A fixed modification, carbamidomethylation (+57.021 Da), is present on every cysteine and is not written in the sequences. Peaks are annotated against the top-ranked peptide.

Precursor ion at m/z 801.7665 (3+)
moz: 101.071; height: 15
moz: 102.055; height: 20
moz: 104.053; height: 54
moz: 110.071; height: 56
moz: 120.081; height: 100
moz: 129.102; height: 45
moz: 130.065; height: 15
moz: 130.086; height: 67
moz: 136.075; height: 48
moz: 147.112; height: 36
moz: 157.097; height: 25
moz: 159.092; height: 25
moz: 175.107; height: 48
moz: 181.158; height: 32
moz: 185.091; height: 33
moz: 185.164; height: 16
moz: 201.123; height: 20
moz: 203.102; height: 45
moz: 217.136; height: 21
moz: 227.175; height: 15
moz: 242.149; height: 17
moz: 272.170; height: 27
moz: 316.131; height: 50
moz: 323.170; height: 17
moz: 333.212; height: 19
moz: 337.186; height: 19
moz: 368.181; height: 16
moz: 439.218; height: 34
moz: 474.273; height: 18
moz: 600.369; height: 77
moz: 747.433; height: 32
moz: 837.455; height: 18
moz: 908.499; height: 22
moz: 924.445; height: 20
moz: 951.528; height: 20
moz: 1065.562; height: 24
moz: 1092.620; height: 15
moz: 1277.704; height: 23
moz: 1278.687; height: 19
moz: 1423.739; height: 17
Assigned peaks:
147.11,y1
333.21,y3
600.37,y6
747.43,y7
951.53,y9
1065.56,y10
1277.70,y12
203.10,b2
129.10,y1-H2O
130.09,y1-NH3
185.09,b2-H2O
316.13,b3-H2O
175.11,a2
201.12,int. SI
242.15,int. LQ
101.07,imm. Q
104.05,imm. M
110.07,imm. H
120.08,imm. F
Peptide candidates:
1. TTMLQDSIHVVINGFFPGISVK (good, 90%)
Mods: none
Monoisotopic mass: 2402.2668 Da
Error: +4.5 ppm
Backbone bonds with an ion: 8 of 21
Residues the ladder does not order: M3-V10, V11-I12, G14-F15, P17-I19, S20-V21

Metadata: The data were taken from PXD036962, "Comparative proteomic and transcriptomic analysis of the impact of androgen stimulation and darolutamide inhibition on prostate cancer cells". Organism: Homo sapiens. Sample conditions: strain: VCaP; material: prostate cancer cell line. Enzyme used for proteolysis: trypsin. Precursors were fragmented using HCD; instrument: Q Exactive Plus.